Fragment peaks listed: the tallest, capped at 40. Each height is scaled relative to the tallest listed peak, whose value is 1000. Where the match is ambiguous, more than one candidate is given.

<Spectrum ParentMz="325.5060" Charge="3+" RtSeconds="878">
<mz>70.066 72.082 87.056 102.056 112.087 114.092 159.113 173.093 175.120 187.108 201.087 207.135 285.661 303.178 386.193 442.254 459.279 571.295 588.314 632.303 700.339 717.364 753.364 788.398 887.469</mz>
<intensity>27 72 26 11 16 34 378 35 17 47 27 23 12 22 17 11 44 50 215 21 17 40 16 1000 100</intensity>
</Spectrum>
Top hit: SVAEERAGR (0.99)
Calculated monoisotopic mass: 973.4941 Da | Share of listed intensity explained: 84% | Bond coverage: 6 of 8 | Protein: Large ribosomal subunit protein eL15 (RPL15, P61313)
What each peak is: y1+ = 175.120, y3+ = 303.178, y4+ = 459.279, y6+ = 717.364, y7+ = 788.398, y8+ = 887.469, b2+ = 187.108, y4-NH3+ = 442.254, y5-NH3+ = 571.295, y5-H2O++ = 285.661, y6-NH3+ = 700.339, y7-NH3++ = 386.193, a2+ = 159.113, AE-CO internal = 173.093, AE internal = 201.087, immonium V = 72.082, immonium E = 102.056, immonium R-NH3 = 112.087

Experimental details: The sample originates from Homo sapiens. The sample: extract: MHC class I immunoprecipitated peptides. Peptides analyzed as is, no protease digest. The instrument was orbitrap.